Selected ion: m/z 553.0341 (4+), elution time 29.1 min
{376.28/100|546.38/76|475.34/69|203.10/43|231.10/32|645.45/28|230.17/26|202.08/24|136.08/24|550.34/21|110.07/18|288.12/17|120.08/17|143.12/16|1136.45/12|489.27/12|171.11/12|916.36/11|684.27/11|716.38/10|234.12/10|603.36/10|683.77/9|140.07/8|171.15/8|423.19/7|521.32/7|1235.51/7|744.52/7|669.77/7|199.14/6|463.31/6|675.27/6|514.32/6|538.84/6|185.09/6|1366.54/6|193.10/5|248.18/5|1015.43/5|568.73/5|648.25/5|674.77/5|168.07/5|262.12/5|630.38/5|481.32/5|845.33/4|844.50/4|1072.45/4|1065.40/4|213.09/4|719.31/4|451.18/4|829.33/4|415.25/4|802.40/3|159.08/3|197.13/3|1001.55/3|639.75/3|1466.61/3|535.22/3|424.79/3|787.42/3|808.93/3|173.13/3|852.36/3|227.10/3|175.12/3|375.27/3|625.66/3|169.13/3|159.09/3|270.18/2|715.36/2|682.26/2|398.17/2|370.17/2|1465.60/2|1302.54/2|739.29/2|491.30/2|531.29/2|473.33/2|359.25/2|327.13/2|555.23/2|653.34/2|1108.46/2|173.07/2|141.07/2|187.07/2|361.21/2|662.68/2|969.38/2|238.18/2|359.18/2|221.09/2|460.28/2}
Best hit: TEGYSFM[Oxidation]HPDNAVVVAVK[TMT6plex]
Assignment confidence: almost certain, 98%
Other contenders: nothing close
PTMs: oxidation on M7 and a TMT 6/10/11-plex tag on K18
Molecular formula: C96[13C]4H154N23[15N]O30S
Precursor mass error: -0.7 ppm
Precursor neutral mass: 2208.107 Da
Fragment matches: imm. H at 110.07, imm. F at 120.08, imm. Y at 136.08, internal AV-CO at 143.12, internal EG-CO at 159.08, internal AV at 171.11, internal VV-CO at 171.15, internal EG at 187.07, internal GY-CO at 193.10, internal VV at 199.14, a2 at 203.10, b2-H2O at 213.09, internal GY at 221.09, whole tag at 230.17, b2 at 231.10, y2^2 at 238.18, internal AVV at 270.18, b3 at 288.12, internal PDN at 327.13, y1-NH3 at 359.25, y1 at 376.28, internal PDNA at 398.17, a4 at 423.19, b4 at 451.18, y2 at 475.34, y3 at 546.38, y4 at 645.45, b11^2 at 648.25, b12-H2O^2 at 674.77, b12-H2O^2 M+1 at 675.27, b12^2 at 683.77, b12^2 M+1 at 684.27, y5 at 744.52, b8 at 969.38, b12-CH4SO at 1302.54, b12 at 1366.54, b13 at 1465.60, b13 M+1 at 1466.61

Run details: This one is from Chryseobacterium sp. P567. Conditions of this sample: strain: WX1; material: cells; time: 24 h; medium: doxycycline degradation medium. The digest was prepared with trypsin. The measurements used Orbitrap Exploris 480 as the mass spectrometer and HCD for fragmentation.